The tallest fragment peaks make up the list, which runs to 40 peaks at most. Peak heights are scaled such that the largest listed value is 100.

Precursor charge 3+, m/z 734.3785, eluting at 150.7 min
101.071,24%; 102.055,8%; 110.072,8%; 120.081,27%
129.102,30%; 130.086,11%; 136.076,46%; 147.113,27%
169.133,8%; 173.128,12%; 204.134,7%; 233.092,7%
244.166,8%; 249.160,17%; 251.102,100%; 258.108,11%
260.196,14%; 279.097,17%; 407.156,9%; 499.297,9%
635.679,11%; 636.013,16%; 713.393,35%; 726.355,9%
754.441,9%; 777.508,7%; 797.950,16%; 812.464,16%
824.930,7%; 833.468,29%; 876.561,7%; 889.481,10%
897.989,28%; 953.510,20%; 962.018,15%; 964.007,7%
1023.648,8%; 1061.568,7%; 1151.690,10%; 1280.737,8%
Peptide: DYQEASNLEQFVTRFLLK
Conf.: 99%
Chemical formula: C100H153N25O31
Calculated monoisotopic mass: 2200.1164 Da
Precursor mass error: -1.3 ppm
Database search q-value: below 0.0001
Protein: N-terminal EF-hand calcium-binding protein 1 (NECAB1, Q8N987)
Species: Homo sapiens
Precursor neutral mass: 2200.114 Da
Order not fixed by the main ion series: D1-Y2, N7-L8, Q10-F11, V12-L16
Identified fragments: Imm-Q = 101.071, Imm-E = 102.055, Imm-F = 120.081, y1-H2O = 129.102, y1-NH3 = 130.086, Imm-Y = 136.076, y1 = 147.113, a2 = 251.102, internal QE = 258.108, y2 = 260.196, b2 = 279.097, b3 = 407.156, y12²⁺ = 754.441, y13²⁺ = 797.950, y14²⁺ = 833.468, y7 = 876.561, y15-NH3²⁺ = 889.481, y15²⁺ = 897.989, y16-NH3²⁺ = 953.510, y16²⁺ = 962.018, y9 = 1151.690, y10 = 1280.737

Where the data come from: Species of origin: Homo sapiens. Experimental condition: material: brain; extract: sarkosyl-insoluble fraction; clinical group: Parkinson's disease; method: label-free LC-MS/MS, Q Exactive Plus. Proteins were cut into peptides with trypsin. Fragmentation was carried out by HCD.